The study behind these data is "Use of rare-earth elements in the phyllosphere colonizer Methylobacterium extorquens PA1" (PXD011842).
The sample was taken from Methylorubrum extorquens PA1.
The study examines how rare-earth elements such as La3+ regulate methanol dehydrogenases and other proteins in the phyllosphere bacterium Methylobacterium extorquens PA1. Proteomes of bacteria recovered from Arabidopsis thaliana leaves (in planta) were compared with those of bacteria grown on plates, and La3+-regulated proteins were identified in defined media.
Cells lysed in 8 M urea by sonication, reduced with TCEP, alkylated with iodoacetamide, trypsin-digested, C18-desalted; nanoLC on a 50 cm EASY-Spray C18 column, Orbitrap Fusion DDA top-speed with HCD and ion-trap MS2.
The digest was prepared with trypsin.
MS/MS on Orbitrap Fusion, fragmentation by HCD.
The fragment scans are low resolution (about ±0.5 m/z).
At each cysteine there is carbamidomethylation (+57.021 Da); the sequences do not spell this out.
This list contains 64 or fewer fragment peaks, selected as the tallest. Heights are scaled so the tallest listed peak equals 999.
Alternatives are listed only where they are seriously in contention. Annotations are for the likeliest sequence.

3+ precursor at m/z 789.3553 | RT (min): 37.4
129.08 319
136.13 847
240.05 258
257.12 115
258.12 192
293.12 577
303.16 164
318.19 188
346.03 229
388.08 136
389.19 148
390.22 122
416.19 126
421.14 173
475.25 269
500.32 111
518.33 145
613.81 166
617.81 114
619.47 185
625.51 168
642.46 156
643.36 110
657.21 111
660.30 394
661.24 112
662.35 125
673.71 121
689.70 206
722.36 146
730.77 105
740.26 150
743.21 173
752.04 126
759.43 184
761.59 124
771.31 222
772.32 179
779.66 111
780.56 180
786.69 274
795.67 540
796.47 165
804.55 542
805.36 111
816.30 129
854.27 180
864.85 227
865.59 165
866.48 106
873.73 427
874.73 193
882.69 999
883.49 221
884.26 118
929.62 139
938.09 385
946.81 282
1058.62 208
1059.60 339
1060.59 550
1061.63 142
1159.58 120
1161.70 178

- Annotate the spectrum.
  y7 = 722.36; y13++ = 689.70; y14++ = 740.26; y15++ = 804.55; y16++ = 854.27; y17++ = 882.69; y18++ = 946.81; b3 = 346.03; b4 = 475.25; b6 = 660.30; b7 = 759.43; b10 = 1060.59; b12++ = 673.71; y5-H2O = 518.33; a3 = 318.19; imm. Y = 136.13; b6 isotope = 661.24; b10 isotope = 1061.63

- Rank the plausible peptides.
  [-17.0265]-QAYEQGVETARENANDAQKSSS
Posterior probability: 0.99

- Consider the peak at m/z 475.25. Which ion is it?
  Peak at m/z 475.25, assigned b4: the first 4 residues (QAYE), charge 1+.

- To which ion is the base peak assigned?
  Ion y17++ is the peak at m/z 882.69: the last 17 residues (GVETARENANDAQKSSS), charge 2+.

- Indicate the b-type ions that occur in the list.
  b3, b4, b6, b7, b10 and b12.

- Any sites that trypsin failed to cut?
  The chain stayed uncut after R11 and K19, which makes 2.